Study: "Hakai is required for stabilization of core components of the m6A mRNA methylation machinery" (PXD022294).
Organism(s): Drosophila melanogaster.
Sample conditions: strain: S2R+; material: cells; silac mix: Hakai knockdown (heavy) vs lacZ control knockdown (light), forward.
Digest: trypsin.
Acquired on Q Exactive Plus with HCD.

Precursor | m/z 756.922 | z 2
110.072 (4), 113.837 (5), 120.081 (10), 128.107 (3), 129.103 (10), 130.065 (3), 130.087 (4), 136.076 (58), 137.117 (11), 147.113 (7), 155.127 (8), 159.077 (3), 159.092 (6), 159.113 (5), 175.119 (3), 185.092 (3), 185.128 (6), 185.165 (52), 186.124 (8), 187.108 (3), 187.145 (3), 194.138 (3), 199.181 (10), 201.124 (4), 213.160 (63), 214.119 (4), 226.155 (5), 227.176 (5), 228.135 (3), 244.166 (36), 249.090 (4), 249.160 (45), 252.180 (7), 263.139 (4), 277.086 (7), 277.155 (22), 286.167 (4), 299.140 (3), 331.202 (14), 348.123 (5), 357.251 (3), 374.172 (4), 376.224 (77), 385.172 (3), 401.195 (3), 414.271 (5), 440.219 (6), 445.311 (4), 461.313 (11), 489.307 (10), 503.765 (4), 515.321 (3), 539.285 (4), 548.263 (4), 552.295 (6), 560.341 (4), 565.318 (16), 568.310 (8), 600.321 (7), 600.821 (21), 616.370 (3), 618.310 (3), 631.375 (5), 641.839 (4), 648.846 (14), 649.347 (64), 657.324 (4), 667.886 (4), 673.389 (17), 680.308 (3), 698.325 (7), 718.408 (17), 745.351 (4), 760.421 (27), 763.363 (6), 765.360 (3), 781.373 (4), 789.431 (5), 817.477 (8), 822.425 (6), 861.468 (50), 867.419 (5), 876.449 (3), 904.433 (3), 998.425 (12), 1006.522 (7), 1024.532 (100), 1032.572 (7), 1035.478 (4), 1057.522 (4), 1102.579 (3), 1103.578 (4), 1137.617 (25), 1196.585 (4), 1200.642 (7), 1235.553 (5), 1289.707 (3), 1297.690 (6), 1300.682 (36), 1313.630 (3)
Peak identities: {"y(1)-H2O": 129.10, "y(1)-NH3": 130.09, "immonium Y": 136.08, "y(1)": 147.11, "int. GT": 159.08, "a(2)": 185.17, "b(2)": 213.16, "y(2)-H2O": 226.16, "y(2)": 244.17, "int. YI-CO": 249.16, "int. VY": 263.14, "int. YI": 277.16, "y(3)": 357.25, "b(3)": 376.22, "y(4)": 414.27, "int. YIY": 440.22, "a(4)": 461.31, "b(4)": 489.31, "y(10)-H2O++": 503.77, "y(5)": 515.32, "int. VYIY": 539.29, "y(6)": 616.37, "y(12)-H2O++": 641.84, "y(7)": 673.39, "y(8)": 760.42, "y(9)": 861.47, "y(10)-H2O": 1006.52, "y(10)": 1024.53, "y(11)": 1137.62, "y(12)": 1300.68}
Peptide call: LVYIYTSGTTGLPK (prob. 99%)
Molecular formula: C71H113N15O21
Calculated monoisotopic mass: 1511.8235 Da
Intensity explained: 60%
Order not shown by the fragments: L1-V2